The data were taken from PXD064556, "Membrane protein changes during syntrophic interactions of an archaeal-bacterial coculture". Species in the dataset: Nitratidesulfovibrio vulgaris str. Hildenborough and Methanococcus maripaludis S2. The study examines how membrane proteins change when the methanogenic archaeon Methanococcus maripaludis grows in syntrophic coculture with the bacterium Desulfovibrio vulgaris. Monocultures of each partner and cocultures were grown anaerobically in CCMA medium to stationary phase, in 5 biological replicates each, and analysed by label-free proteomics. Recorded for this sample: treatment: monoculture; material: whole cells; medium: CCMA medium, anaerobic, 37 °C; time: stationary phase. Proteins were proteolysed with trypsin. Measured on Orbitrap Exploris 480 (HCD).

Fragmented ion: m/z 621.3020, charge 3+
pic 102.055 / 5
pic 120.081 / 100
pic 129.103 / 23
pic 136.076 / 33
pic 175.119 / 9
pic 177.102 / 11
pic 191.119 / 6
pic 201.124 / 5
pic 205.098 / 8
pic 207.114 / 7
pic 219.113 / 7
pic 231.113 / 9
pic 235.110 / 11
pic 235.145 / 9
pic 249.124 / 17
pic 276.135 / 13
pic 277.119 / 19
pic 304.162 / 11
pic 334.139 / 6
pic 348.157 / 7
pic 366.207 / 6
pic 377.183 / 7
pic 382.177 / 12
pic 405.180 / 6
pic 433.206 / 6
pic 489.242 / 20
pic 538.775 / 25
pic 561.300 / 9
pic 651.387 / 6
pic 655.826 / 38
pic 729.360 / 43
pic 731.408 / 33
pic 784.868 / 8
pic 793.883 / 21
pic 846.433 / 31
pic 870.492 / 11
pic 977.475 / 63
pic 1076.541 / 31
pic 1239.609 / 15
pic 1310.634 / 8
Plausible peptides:
- AGFEFAYVMDGLKEER: 99%
Modifications: none; Chemical formula: C84H124N20O26S; Calculated mass: 1860.8716 Da; Mass error: +6.7 ppm; Matched intensity: 90%; Protein match: Elongation factor 1-alpha (tuf, Q6LXI1); Protein positions: 52-67; Measured neutral mass: 1860.884 Da; Order taken from the database: A1-F3, G11-L12
Peak identities: 102.055: E immonium; 120.081: F immonium; 136.076: Y immonium; 175.119: y1; 177.102: internal-GF-CO; 191.119: internal-FA-CO; 205.098: internal-GF; 207.114: internal-AY-CO; 219.113: internal-FA; 235.110: internal-AY; 249.124: internal-FE-CO; 276.135: b3; 277.119: internal-FE; 304.162: y2; 334.139: internal-GFE; 348.157: internal-EFA; 366.207: y6²⁺; 377.183: a4; 382.177: internal-FAY; 405.180: b4; 433.206: y3; 489.242: y8²⁺; 538.775: y9²⁺; 561.300: y4; 655.826: y11²⁺; 729.360: y12²⁺; 731.408: y6; 793.883: y13²⁺; 846.433: y7; 977.475: y8; 1076.541: y9; 1239.609: y10; 1310.634: y11